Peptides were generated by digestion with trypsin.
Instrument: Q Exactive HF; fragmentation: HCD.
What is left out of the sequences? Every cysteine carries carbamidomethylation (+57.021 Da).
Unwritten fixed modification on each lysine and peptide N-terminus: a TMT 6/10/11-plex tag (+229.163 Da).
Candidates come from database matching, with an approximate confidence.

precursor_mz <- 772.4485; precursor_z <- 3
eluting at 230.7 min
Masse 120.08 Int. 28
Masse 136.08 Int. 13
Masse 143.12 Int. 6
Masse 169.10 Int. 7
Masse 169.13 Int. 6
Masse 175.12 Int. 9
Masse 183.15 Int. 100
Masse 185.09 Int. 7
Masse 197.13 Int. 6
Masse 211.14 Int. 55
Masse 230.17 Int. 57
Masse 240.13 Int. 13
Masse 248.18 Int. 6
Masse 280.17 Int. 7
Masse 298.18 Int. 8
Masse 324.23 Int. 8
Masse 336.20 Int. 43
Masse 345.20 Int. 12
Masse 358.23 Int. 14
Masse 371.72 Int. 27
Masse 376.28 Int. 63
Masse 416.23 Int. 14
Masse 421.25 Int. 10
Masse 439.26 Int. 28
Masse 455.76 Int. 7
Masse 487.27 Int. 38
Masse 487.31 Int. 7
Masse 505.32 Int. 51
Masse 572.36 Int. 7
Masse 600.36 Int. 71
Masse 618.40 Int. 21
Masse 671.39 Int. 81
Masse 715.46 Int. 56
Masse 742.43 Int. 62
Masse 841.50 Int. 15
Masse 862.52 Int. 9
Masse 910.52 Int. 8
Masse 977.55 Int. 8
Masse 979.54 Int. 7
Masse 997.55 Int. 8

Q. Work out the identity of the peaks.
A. y(1) = 376.28; y(2) = 505.32; y(3) = 618.40; y(4) = 715.46; y(4)²⁺ = 358.23; y(5) = 862.52; y(6) = 977.55; b(1) = 345.20; b(2) = 416.23; b(3) = 487.27; b(4) = 600.36; b(5) = 671.39; b(6) = 742.43; b(7) = 841.50; y(2)-H2O = 487.31; b(8)-H2O = 910.52; b(9)-H2O = 997.55; a(4) = 572.36; int PL-CO = 183.15; int SP = 185.09; int PL = 211.14; int SPL-H2O = 280.17; int SPL = 298.18; int PLL = 324.23; int PLLD = 439.26; immonium F = 120.08; whole tag = 230.17

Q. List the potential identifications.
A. {"DAALAAVSSPLLDFPIEK": "near certain"}

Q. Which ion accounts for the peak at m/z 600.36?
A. At m/z 600.36: b(4), corresponding to the first 4 residues (DAAL), charge 1+.

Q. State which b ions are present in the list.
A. b1, b2, b3, b4, b5, b6 and b7.

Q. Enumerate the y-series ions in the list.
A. y1, y2, y3, y4, y5 and y6.